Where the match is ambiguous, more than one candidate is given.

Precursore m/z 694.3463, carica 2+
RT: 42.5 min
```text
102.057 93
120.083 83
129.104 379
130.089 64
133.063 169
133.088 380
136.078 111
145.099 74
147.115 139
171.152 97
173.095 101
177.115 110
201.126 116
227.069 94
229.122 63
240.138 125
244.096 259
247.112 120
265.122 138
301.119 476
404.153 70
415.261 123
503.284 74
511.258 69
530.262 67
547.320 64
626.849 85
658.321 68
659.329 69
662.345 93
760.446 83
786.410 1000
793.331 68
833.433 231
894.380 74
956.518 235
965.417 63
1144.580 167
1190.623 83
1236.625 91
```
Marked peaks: 102.057 immonium E; 129.104 y1-H2O; 130.089 y1-NH3; 147.115 y1; 227.069 b2-NH3; 244.096 b2; 301.119 b3; 503.284 y4; 511.258 internal PADNL; 786.410 y7; 956.518 y9; 1144.580 y11
Best hit: DQGMGIPADNLEK
Estimated probability: 0.90
Also possible: none
Modified residues: none
Precursor error: +23.8 ppm
Bond coverage: 6 of 12
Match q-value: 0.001
From protein: histidine kinase (walK, A0A1D2K437)
Protein's organism: Brochothrix thermosphacta
Neutral mass: 1386.678 Da
Stretches of unproven order: D1-Q2, G5-I6, P7-D9, N10-E12

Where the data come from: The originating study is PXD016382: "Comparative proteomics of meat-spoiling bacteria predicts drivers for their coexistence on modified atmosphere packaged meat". The sample: material: bacterial cells; medium: meat simulation medium; time: exponential growth phase. Protein digestion was performed with trypsin. Instrument: Q Exactive HF-X; fragmentation: HCD.